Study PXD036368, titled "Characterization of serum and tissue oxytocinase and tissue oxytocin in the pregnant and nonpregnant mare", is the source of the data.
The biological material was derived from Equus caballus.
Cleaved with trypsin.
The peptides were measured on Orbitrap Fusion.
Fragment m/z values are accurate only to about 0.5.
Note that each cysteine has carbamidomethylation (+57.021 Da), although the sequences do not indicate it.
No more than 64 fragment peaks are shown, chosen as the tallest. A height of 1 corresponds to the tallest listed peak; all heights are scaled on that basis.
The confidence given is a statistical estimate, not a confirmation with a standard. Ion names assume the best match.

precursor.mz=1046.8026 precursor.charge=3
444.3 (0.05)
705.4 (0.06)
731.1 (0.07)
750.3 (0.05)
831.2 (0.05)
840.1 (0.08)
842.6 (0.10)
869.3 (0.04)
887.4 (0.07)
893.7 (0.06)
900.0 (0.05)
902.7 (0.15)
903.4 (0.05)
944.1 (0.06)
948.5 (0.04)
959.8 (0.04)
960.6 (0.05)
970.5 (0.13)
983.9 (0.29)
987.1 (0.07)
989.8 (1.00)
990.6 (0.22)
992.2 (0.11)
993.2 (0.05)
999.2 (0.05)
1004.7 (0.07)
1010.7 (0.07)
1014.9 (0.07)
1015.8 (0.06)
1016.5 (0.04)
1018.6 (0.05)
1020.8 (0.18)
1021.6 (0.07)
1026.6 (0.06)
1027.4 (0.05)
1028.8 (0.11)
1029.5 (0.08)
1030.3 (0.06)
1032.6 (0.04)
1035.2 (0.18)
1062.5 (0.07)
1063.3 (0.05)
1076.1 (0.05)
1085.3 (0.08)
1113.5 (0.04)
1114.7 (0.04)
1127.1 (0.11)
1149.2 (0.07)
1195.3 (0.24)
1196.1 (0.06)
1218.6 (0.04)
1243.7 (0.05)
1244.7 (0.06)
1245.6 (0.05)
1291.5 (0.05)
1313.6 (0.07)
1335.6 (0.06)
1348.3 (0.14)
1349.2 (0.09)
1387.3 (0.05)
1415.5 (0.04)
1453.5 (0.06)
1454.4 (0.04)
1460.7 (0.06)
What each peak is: y6 at 705.4 | y7 at 842.6 | y9 at 970.5 | y12 at 1243.7 | y14 at 1460.7 | y14²⁺ at 731.1 | y17²⁺ at 902.7 | y22²⁺ at 1195.3 | y23²⁺ at 1244.7 | y27³⁺ at 989.8 | b7 at 750.3 | b8 at 887.4 | b9 at 1016.5 | b12 at 1335.6 | b15²⁺ at 840.1 | b17²⁺ at 948.5 | b18²⁺ at 999.2 | b20²⁺ at 1085.3 | b21²⁺ at 1113.5 | b22²⁺ at 1149.2 | b25²⁺ at 1348.3
Best hit: GDHGFHVHEFGDNTQGCTTAGAHFNPLSK [very strong]
Mods: only the fixed ones; Formula: C135H192N42O44S; Monoisotopic mass: 3137.3798 Da; Explained intensity: 45%; Protein match: Superoxide dismutase [Cu-Zn] (SOD1, P00443); Neutral mass: 3137.386 Da